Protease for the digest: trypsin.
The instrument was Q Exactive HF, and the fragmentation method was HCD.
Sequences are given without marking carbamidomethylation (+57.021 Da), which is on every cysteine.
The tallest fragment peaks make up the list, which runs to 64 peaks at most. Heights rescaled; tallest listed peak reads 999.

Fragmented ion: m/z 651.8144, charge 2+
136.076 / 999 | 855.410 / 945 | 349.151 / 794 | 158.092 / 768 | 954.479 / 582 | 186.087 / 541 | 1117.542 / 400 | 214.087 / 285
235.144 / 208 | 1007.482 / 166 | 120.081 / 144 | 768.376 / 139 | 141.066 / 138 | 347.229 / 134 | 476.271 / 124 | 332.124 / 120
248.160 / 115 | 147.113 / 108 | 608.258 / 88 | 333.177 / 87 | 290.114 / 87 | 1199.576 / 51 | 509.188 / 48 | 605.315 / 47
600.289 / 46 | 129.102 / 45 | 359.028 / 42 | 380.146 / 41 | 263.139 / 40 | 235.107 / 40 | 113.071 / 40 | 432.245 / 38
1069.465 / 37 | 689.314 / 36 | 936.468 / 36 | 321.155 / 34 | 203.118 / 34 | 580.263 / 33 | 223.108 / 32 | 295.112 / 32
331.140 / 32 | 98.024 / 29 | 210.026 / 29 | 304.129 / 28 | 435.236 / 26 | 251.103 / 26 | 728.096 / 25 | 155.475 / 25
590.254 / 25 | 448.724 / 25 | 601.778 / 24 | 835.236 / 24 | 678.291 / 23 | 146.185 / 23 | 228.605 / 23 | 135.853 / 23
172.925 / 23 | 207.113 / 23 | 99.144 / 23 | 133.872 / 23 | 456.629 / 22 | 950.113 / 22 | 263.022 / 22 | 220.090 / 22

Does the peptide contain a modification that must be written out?
No reportable modification.

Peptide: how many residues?
11 amino acid residues.

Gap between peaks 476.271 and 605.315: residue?
The difference is 129.044, which corresponds to glutamate (E), residue mass 129.043.

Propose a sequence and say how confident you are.
NAYVSYEEVTK, probability 99%

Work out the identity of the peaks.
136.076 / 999 [imm. Y] | 855.410 / 945 [y7] | 349.151 / 794 [b3] | 158.092 / 768 [a2] | 954.479 / 582 [y8] | 186.087 / 541 [b2] | 1117.542 / 400 [y9] | 214.087 / 285 [?]
235.144 / 208 [int YV-CO] | 1007.482 / 166 [?] | 120.081 / 144 [?] | 768.376 / 139 [y6] | 141.066 / 138 [?] | 347.229 / 134 [y3] | 476.271 / 124 [y4] | 332.124 / 120 [b3-NH3]
248.160 / 115 [y2] | 147.113 / 108 [y1] | 608.258 / 88 [?] | 333.177 / 87 [?] | 290.114 / 87 [?] | 1199.576 / 51 [?] | 509.188 / 48 [int SYEE] | 605.315 / 47 [y5]
600.289 / 46 [?] | 129.102 / 45 [y1-H2O] | 359.028 / 42 [?] | 380.146 / 41 [int SYE] | 263.139 / 40 [int YV] | 235.107 / 40 [int AY] | 113.071 / 40 [?] | 432.245 / 38 [?]
1069.465 / 37 [?] | 689.314 / 36 [?] | 936.468 / 36 [y8-H2O] | 321.155 / 34 [a3] | 203.118 / 34 [?] | 580.263 / 33 [?] | 223.108 / 32 [int SY-CO] | 295.112 / 32 [?]
331.140 / 32 [b3-H2O] | 98.024 / 29 [?] | 210.026 / 29 [?] | 304.129 / 28 [?] | 435.236 / 26 [?] | 251.103 / 26 [int SY] | 728.096 / 25 [?] | 155.475 / 25 [?]
590.254 / 25 [?] | 448.724 / 25 [?] | 601.778 / 24 [?] | 835.236 / 24 [?] | 678.291 / 23 [?] | 146.185 / 23 [?] | 228.605 / 23 [?] | 135.853 / 23 [?]
172.925 / 23 [?] | 207.113 / 23 [int AY-CO] | 99.144 / 23 [?] | 133.872 / 23 [?] | 456.629 / 22 [?] | 950.113 / 22 [?] | 263.022 / 22 [?] | 220.090 / 22 [?]

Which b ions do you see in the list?
b2 and b3.

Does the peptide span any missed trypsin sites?
None.

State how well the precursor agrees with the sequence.
From the calculated m/z, 651.8142, an error of +0.2 ppm follows.